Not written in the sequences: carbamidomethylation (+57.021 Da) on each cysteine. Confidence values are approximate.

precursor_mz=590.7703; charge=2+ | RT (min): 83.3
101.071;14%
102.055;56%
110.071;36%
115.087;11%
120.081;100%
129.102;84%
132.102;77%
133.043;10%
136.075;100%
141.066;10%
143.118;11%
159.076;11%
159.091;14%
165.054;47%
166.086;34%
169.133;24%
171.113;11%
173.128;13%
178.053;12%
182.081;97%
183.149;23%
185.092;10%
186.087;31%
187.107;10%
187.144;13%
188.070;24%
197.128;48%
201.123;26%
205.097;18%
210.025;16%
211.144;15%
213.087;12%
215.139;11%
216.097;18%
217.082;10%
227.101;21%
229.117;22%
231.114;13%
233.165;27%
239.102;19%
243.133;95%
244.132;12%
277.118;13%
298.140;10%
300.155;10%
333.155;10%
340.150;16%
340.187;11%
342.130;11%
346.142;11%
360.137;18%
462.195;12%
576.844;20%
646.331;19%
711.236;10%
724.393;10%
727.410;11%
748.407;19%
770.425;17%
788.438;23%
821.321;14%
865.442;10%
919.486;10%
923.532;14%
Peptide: ANFETEEVEL
Match probability: 0.98
Molecular formula: C51H77N11O21; Monoisotopic mass: 1179.5295 Da; Backbone bonds with an ion: 5 of 9; From protein: Heterogeneous nuclear ribonucleoprotein U-like protein 2 (HNRNPUL2, Q1KMD3); Residues: 365-374; Protein's organism: Homo sapiens; Precursor neutral mass: 1179.526 Da; Stretches of unproven order: A1-N2, T5-E7, V8-E9
Assignments: immonium E = 102.06, immonium F = 120.08, y(1) = 132.10, b(2) = 186.09, y(2)-H2O = 243.13, b(3) = 333.16, int(ETE-H2O) = 342.13, int(ETE) = 360.14, b(4) = 462.20, b(7) = 821.32

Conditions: Taxonomy: Homo sapiens. Digestion: chymotrypsin. Peptides were fragmented with HCD and the spectra were recorded on Q Exactive Plus.